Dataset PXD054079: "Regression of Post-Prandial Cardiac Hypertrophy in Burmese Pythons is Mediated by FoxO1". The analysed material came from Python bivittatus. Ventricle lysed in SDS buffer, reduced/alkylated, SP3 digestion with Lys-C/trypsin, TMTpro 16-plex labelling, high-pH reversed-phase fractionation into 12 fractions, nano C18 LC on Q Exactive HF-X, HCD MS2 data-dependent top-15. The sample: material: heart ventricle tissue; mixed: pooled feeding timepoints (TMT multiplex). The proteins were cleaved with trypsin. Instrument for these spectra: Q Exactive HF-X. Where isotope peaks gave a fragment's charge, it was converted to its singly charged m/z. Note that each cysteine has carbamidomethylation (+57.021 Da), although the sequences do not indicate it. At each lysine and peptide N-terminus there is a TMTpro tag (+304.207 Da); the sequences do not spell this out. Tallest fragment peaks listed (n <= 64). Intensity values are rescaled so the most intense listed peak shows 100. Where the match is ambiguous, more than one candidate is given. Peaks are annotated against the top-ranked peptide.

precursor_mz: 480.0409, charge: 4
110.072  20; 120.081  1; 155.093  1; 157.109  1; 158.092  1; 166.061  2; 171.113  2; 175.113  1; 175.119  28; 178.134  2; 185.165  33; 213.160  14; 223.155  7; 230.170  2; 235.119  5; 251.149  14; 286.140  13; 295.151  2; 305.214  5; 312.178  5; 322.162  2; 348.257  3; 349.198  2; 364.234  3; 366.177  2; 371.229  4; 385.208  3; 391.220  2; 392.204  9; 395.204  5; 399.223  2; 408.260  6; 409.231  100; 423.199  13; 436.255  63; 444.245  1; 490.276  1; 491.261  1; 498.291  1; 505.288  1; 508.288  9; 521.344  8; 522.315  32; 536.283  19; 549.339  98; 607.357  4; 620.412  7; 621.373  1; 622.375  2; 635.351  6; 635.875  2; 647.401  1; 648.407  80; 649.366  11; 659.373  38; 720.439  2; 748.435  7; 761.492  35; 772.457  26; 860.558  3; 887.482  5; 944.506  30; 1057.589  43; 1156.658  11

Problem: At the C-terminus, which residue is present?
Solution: R, arginine.

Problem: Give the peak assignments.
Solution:
110.072 → Imm-H
157.109 → y1-H2O
158.092 → y1-NH3
171.113 → LG internal
175.119 → y1
185.165 → LV-CO internal
213.160 → LV internal
223.155 → LH-CO internal
235.119 → PH internal
251.149 → LH internal
286.140 → LGD internal
295.151 → y2-NH3
305.214 → tag ion
312.178 → y2
364.234 → LHI internal
366.177 → DLH internal
371.229 → y13 4+
385.208 → VLGD internal
391.220 → y3-H2O
392.204 → y3-NH3
399.223 → LGDL internal
408.260 → a1
409.231 → y3
423.199 → GDLH internal
436.255 → b1
444.245 → y7 2+
505.288 → y4-NH3
521.344 → a2
522.315 → y4
549.339 → b2
620.412 → a3
648.407 → b3
659.373 → y5
761.492 → b4
772.457 → y6
860.558 → b5
887.482 → y7
944.506 → y8
1057.589 → y9
1156.658 → y10

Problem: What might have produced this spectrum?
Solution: MLVLVLGDLHIPHR (0.99)